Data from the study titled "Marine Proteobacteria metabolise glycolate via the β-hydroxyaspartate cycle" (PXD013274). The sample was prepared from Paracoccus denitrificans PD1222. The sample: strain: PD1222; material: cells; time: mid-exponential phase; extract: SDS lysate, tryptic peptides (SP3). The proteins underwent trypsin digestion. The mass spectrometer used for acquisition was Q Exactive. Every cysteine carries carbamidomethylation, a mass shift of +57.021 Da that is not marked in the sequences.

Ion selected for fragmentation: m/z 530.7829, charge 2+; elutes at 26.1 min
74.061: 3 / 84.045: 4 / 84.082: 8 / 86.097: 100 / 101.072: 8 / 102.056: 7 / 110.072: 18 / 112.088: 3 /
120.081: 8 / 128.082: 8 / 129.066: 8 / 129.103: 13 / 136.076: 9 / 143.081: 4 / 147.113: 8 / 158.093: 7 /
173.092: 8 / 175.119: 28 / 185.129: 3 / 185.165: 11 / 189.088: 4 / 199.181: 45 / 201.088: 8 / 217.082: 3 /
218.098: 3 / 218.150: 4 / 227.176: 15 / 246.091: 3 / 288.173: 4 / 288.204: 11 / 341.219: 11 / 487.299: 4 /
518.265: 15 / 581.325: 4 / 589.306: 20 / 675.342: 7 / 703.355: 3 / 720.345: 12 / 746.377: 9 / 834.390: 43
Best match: IINMASQAGR (very strong, 99%)
Elemental formula: C43H77N15O14S | Error: +1.6 ppm | Matched intensity: 65% | Bond coverage: 5 of 9 | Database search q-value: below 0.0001 | Taxon: Paracoccus denitrificans | Measured neutral mass: 1059.551 Da
Peak assignments:
84.045 immonium Q-NH3
86.097 immonium L/I
101.072 immonium Q
112.088 immonium R-NH3
129.066 int AG
158.093 y1-NH3
175.119 y1
199.181 a2
218.098 int NM-CO
227.176 b2
246.091 int NM
341.219 b3
518.265 y5
589.306 y6
720.345 y7
834.390 y8